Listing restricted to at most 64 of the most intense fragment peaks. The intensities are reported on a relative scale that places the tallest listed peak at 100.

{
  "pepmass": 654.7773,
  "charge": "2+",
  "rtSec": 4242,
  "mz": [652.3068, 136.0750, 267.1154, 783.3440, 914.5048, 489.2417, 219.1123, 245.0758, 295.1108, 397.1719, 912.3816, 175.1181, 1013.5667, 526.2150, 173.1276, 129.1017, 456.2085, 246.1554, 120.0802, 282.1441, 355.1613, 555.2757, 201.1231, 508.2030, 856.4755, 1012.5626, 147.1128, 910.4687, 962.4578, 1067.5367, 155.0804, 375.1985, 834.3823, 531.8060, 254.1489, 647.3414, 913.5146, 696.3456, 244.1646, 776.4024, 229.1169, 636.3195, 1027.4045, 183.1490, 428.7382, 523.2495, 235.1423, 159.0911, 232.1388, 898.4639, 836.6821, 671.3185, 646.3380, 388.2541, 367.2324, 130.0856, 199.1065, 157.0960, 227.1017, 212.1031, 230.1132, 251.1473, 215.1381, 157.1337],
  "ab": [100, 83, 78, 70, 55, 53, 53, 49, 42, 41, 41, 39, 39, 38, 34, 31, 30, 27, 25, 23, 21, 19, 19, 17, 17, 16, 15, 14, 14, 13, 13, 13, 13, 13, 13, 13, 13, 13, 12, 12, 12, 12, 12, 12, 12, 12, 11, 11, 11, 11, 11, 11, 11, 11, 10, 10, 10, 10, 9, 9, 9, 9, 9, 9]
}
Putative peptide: (-17.03)-QGLDEMYNEAR - almost certain, 99%
Modified residues: cyclisation to pyroglutamate on the N-terminus
Formula: C54H81N15O21S
Bond coverage: 8 of 10
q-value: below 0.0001
From protein: RUN and FYVE domain-containing protein 2 (RUFY2, Q8WXA3)
Location: 292-302
Species: Homo sapiens
Neutral mass: 1307.540 Da
Residues the ladder does not order: Q1-L3
Fragment annotation:
| m/z | ion |
|---|---|
| 175.1181 | y(1) |
| 246.1554 | y(2) |
| 375.1985 | y(3) |
| 489.2417 | y(4) |
| 652.3068 | y(5) |
| 783.3440 | y(6) |
| 912.3816 | y(7) |
| 1027.4045 | y(8) |
| 282.1441 | b(3) |
| 397.1719 | b(4) |
| 526.2150 | b(5) |
| 508.2030 | b(5)-H2O |
| 254.1489 | a(3) |
| 136.0750 | imm(Y) |

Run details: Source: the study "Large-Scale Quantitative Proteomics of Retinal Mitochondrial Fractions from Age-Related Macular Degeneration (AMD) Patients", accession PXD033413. This sample is of Homo sapiens origin. The sample: material: retinal pigment epithelium, organelle-enriched fraction; clinical group: early AMD (Minnesota Grading System stage 2). Digestion enzyme: trypsin. These spectra were measured on Orbitrap Fusion Lumos.